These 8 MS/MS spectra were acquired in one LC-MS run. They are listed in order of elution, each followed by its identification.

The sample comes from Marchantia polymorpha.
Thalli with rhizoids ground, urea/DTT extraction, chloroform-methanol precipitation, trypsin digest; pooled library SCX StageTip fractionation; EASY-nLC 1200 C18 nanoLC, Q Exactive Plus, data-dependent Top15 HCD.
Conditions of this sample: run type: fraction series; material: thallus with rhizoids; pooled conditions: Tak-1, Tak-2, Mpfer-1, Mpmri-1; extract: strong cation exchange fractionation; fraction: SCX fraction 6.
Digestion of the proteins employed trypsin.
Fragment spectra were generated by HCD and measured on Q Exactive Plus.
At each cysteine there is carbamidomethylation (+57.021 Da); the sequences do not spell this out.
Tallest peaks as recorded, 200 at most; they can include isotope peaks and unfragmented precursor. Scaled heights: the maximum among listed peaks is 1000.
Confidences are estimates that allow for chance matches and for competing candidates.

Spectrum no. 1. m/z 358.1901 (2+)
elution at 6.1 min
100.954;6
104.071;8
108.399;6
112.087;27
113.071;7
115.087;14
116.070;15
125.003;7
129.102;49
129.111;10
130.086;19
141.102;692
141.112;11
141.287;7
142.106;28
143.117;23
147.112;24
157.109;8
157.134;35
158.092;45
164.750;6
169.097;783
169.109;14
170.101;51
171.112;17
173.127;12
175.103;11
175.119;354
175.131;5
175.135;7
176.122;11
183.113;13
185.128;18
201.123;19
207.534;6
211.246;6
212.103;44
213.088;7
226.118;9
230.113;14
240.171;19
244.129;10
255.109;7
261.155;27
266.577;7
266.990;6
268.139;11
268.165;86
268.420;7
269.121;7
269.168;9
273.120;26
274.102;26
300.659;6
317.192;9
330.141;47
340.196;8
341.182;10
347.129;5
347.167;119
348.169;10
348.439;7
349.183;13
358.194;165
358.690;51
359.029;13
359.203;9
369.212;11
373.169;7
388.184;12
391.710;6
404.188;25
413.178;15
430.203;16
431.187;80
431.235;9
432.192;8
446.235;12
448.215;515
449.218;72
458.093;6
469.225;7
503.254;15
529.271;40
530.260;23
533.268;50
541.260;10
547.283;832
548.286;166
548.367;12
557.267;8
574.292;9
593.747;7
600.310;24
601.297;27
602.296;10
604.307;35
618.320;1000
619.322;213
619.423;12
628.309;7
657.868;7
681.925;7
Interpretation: PAVTGDR
Confidence: 0.99
Chemical formula: C29H50N10O11
Measured neutral mass: 714.366 Da
Order not shown by the fragments: G5-D6
Explained peaks: imm(R-NH3) = 112.087, a2 = 141.102, a2+i = 142.106, int. AV-CO = 143.117, y1-H2O = 157.109, y1-NH3 = 158.092, b2 = 169.097, b2+i = 170.101, int. AV = 171.112, int. VT-CO = 173.127, y1 = 175.119, y1+i = 176.122, int. VT-H2O = 183.113, int. VT = 201.123, a3 = 240.171, b3 = 268.165, b3+i = 269.168, y2-NH3 = 273.120, int. TGD = 274.102, y6-H2O^2 = 300.659, y3-NH3 = 330.141, y3 = 347.167, y3+i = 348.169, p-H2O^2 = 349.183, b4 = 369.212, int. VTGD = 373.169, y4-H2O = 430.203, y4-NH3 = 431.187, y4-NH3+i = 432.192, y4 = 448.215, y4+i = 449.218, y5-H2O = 529.271, y5-NH3 = 530.260, b6 = 541.260, y5 = 547.283, y5+i = 548.286, y6-H2O = 600.310, y6-NH3 = 601.297, y6-NH3+i = 602.296, y6 = 618.320, y6+i = 619.322

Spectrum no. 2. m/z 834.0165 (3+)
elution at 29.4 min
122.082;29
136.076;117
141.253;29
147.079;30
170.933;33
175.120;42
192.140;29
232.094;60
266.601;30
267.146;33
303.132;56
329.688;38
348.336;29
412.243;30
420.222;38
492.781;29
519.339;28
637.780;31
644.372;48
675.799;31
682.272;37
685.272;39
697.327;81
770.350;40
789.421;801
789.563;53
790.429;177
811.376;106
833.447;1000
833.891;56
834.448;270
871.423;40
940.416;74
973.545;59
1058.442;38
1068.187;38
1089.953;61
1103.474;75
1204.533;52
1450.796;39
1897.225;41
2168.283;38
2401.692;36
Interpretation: SSGAPSNHGNDNSATYENGGYSSAR
Confidence: 0.90
Chemical formula: C99H146N34O43
Measured neutral mass: 2499.028 Da
Order not shown by the fragments: S1-G3, P5-A14, G19-Y21, S22-A24
Explained peaks: imm(Y) = 136.076, a2 = 147.079, y1 = 175.120, b3 = 232.094, b4 = 303.132, y4 = 420.222, y7 = 697.327, y8 = 811.376, y9 = 940.416, y10 = 1103.474, y11 = 1204.533

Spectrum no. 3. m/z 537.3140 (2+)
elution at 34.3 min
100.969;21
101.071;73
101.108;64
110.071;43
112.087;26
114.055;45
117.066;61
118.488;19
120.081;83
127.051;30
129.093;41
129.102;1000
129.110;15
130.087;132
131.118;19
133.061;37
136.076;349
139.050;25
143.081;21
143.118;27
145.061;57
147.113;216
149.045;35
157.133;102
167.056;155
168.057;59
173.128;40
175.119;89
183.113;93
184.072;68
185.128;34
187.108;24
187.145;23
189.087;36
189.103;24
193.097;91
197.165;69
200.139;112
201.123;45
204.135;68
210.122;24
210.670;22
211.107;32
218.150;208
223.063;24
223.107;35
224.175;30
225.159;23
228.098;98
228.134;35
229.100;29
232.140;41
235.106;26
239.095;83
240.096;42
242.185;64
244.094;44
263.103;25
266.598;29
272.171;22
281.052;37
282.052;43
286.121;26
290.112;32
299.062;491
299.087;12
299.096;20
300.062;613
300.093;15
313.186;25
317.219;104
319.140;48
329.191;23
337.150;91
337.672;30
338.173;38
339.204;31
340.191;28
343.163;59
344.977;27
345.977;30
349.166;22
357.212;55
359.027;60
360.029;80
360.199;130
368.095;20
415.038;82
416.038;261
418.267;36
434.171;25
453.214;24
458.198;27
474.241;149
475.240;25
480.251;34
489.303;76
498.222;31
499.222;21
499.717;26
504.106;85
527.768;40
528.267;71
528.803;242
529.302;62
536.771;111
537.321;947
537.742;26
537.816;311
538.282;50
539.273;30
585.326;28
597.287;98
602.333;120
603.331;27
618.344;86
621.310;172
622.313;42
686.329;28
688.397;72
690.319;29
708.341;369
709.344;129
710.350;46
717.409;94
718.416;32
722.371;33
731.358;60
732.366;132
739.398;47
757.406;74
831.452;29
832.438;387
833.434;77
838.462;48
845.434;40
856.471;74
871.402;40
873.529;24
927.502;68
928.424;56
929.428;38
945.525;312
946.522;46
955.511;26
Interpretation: KLDVEATVAK
Confidence: 0.99
Chemical formula: C47H84N12O16
Measured neutral mass: 1072.613 Da
Order not shown by the fragments: none
Explained peaks: a1 = 101.108, y1-H2O = 129.102, y1-NH3 = 130.087, y1 = 147.113, y2-H2O = 200.139, y2-NH3 = 201.123, y2 = 218.150, b2-H2O = 224.175, b2-NH3 = 225.159, b2 = 242.185, y3 = 317.219, b3-H2O = 339.204, b3-NH3 = 340.191, b3 = 357.212, y4 = 418.267, y5 = 489.303, p-NH3^2 = 528.803, p-NH3^2+i = 529.302, b5 = 585.326, y6 = 618.344, y7 = 717.409, y7+i = 718.416, b7-H2O = 739.398, b7 = 757.406, y8 = 832.438, y8+i = 833.434, b8-H2O = 838.462, b8 = 856.471, b9 = 927.502, y9 = 945.525, y9+i = 946.522
Probable co-eluting peptide: GSGYSFNGAGR/2 at m/z 536.74, with b2 = 145.061, y1 = 175.119, y2 = 232.140, y4 = 360.199, y5 = 474.241, y6 = 621.310, y7 = 708.341, y8 = 871.402, y9 = 928.424

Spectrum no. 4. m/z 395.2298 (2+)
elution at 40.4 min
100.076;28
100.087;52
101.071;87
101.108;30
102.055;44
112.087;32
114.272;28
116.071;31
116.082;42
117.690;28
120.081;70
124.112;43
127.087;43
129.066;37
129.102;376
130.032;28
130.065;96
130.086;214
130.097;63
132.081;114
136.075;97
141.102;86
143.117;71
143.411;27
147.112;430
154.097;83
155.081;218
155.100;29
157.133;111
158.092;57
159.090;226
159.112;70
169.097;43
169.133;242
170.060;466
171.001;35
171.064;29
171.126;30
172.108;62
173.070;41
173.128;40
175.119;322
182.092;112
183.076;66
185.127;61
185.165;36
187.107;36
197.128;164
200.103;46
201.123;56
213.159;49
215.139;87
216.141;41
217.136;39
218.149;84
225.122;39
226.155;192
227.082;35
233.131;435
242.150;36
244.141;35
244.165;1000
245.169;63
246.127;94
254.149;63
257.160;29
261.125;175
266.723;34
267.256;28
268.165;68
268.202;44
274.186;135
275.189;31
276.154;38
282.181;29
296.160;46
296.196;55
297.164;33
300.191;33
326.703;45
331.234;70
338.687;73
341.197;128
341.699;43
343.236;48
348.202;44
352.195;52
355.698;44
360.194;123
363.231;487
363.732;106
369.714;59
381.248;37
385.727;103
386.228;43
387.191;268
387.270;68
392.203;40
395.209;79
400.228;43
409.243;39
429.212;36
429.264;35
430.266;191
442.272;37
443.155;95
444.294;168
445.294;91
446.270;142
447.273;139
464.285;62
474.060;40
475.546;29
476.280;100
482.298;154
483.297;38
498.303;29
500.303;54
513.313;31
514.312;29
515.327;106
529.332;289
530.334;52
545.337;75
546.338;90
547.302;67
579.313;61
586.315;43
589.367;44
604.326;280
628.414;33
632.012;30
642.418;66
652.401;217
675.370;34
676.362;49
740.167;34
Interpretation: M[+15.9949]LVSVPK
Confidence: 0.99
Chemical formula: C35H64N8O10S
Measured neutral mass: 788.445 Da
Order not shown by the fragments: none
Explained peaks: imm(K) = 101.108, y1-H2O = 129.102, y1-NH3 = 130.086, y1 = 147.112, b2-CH4SO = 197.128, y2-H2O = 226.155, a2 = 233.131, y2 = 244.165, y2+i = 245.169, b2 = 261.125, int. LVS-H2O = 282.181, b3-CH4SO = 296.196, int. LVS = 300.191, y3 = 343.236, b3 = 360.194, p-CH4SO^2 = 363.231, p-CH4SO^2+i = 363.732, b4-H2O = 429.212, y4 = 430.266, b5-CH4SO = 482.298, b5-CH4SO+i = 483.297, y5 = 529.332, y5+i = 530.334, y6 = 642.418

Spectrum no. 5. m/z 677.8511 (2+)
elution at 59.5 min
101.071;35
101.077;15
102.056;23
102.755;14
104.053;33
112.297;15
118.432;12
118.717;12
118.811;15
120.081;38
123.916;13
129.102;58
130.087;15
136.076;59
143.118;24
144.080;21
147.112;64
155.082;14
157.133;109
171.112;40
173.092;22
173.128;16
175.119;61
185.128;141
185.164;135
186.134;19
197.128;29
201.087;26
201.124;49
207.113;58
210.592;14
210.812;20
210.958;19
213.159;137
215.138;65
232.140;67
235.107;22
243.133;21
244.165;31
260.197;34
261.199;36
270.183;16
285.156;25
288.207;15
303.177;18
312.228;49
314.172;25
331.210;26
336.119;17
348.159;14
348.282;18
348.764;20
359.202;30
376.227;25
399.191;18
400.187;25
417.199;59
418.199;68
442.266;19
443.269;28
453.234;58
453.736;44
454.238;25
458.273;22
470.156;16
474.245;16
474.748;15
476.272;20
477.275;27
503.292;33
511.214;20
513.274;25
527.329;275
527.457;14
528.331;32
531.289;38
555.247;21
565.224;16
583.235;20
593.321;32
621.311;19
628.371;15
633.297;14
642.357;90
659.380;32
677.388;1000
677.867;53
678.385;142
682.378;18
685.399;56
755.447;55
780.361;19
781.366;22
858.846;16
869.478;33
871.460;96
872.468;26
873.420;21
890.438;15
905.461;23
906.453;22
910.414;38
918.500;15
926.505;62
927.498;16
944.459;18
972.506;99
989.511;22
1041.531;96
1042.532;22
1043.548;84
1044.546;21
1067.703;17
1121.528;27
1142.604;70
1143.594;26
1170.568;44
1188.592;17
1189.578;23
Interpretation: LAEDGNLDPVVGR
Confidence: 0.99
Chemical formula: C57H95N17O21
Measured neutral mass: 1353.688 Da
Order not shown by the fragments: P9-V10
Explained peaks: imm(E) = 102.056, a2 = 157.133, y1 = 175.119, b2 = 185.128, b2+i = 186.134, y2 = 232.140, int. GNL = 285.156, b3 = 314.172, y3 = 331.210, y5 = 527.329, y5+i = 528.331, b6-NH3 = 583.235, y12^2 = 621.311, y6 = 642.357, y7 = 755.447, y8 = 869.478, y9 = 926.505, y10 = 1041.531, y10+i = 1042.532, y11 = 1170.568
Probable co-eluting peptide: LVVATGEGAVVSPR/2 at m/z 677.89, with b2 = 213.159, b3 = 312.228, y3 = 359.202, y4 = 458.273, y7 = 685.399, y9 = 871.460, y10 = 972.506, y11 = 1043.548

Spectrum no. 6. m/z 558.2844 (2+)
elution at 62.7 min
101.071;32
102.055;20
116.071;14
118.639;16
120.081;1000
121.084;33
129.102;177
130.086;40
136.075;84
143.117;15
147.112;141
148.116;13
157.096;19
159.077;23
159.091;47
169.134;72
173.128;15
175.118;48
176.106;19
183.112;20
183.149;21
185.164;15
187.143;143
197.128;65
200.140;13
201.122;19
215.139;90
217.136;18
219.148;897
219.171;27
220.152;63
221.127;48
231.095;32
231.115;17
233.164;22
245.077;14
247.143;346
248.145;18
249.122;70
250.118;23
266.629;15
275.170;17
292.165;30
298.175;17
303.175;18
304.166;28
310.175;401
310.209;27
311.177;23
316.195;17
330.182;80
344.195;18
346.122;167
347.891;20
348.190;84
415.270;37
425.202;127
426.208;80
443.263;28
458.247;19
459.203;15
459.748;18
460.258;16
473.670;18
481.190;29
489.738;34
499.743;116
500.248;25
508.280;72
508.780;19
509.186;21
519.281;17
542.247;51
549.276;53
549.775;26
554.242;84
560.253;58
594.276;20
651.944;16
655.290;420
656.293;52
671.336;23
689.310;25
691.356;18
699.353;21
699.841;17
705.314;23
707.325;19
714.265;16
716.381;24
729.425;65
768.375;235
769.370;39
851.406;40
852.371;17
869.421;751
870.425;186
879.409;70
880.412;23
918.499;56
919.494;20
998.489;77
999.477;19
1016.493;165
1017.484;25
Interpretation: VFTITEDYK
Confidence: 0.99
Chemical formula: C52H78N10O17
Measured neutral mass: 1114.554 Da
Order not shown by the fragments: none
Explained peaks: imm(E) = 102.055, imm(F) = 120.081, imm(F)+i = 121.084, y1-H2O = 129.102, y1-NH3 = 130.086, imm(Y) = 136.075, y1 = 147.112, y1+i = 148.116, int. TI-CO = 187.143, int. TI-H2O = 197.128, int. TI = 215.139, a2 = 219.148, a2+i = 220.152, int. FT-CO = 221.127, int. TE = 231.095, int. ED = 245.077, b2 = 247.143, b2+i = 248.145, int. FT = 249.122, y2-H2O = 292.165, y2 = 310.175, y2+i = 311.177, b3-H2O = 330.182, int. TED = 346.122, b3 = 348.190, y3 = 425.202, b4-H2O = 443.263, y8-H2O^2 = 499.743, y8-H2O^2+i = 500.248, int. TEDY = 509.186, p-H2O^2 = 549.276, p-H2O^2+i = 549.775, y4 = 554.242, y5 = 655.290, y5+i = 656.293, y6 = 768.375, y7-H2O = 851.406, y7 = 869.421, y7+i = 870.425, y8 = 1016.493

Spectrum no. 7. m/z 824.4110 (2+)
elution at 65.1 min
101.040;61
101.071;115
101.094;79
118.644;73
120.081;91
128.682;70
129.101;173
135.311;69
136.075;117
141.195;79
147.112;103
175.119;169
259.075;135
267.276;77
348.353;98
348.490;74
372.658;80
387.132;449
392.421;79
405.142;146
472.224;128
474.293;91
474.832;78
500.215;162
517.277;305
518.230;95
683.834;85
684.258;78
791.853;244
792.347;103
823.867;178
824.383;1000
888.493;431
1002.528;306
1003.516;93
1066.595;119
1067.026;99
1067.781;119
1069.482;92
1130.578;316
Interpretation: EM[+15.9949]QIQNPTAIM[+15.9949]IAR
Confidence: 0.90
Chemical formula: C68H118N20O23S2
Measured neutral mass: 1646.807 Da
Order not shown by the fragments: E1-Q3, P7-A13
Explained peaks: imm(Q) = 101.071, y1 = 175.119, b2-H2O = 259.075, b3-H2O = 387.132, b3 = 405.142, b4-H2O = 500.215, b4 = 518.230, y8 = 888.493, y9 = 1002.528, y10-CH4SO = 1066.595, y10 = 1130.578

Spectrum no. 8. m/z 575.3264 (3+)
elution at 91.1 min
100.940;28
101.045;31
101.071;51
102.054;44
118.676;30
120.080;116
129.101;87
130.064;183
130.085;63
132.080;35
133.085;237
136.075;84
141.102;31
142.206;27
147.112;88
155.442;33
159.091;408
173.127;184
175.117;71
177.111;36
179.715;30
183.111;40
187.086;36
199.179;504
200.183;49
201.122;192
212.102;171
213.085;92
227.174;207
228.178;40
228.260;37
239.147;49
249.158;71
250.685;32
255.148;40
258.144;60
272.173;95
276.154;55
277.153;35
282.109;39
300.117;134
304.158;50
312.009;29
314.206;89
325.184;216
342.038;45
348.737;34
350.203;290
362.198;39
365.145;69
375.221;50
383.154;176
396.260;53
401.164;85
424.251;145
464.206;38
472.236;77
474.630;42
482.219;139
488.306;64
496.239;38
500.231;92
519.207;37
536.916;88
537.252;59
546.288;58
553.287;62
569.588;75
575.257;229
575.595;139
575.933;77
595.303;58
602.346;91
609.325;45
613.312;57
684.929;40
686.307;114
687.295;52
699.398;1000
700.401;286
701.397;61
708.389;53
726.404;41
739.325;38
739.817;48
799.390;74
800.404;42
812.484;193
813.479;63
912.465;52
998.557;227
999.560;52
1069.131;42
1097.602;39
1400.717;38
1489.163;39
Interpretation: ILPDSTVWLPNLVEK
Confidence: 0.99
Chemical formula: C81H130N18O23
Measured neutral mass: 1722.957 Da
Order not shown by the fragments: D4-V7
Explained peaks: imm(E) = 102.054, y1-H2O = 129.101, y1-NH3 = 130.085, y1 = 147.112, imm(W) = 159.091, int. TV-CO = 173.127, int. TV-H2O = 183.111, a2 = 199.179, a2+i = 200.183, int. TV = 201.122, int. PN = 212.102, int. PD = 213.085, b2 = 227.174, b2+i = 228.178, y2-H2O = 258.144, y2 = 276.154, int. PDS-H2O = 282.109, int. PDS = 300.117, int. LPN = 325.184, y6^2 = 350.203, y3 = 375.221, int. PDST = 401.164, int. PNLV = 424.251, y4 = 488.306, int. PDSTV = 500.231, y5 = 602.346, b6-H2O = 609.325, int. PDSTVW = 686.307, y6 = 699.398, y6+i = 700.401, b7-H2O = 708.389, b7 = 726.404, y7 = 812.484, b8 = 912.465, y8 = 998.557, y8+i = 999.560, y12 = 1400.717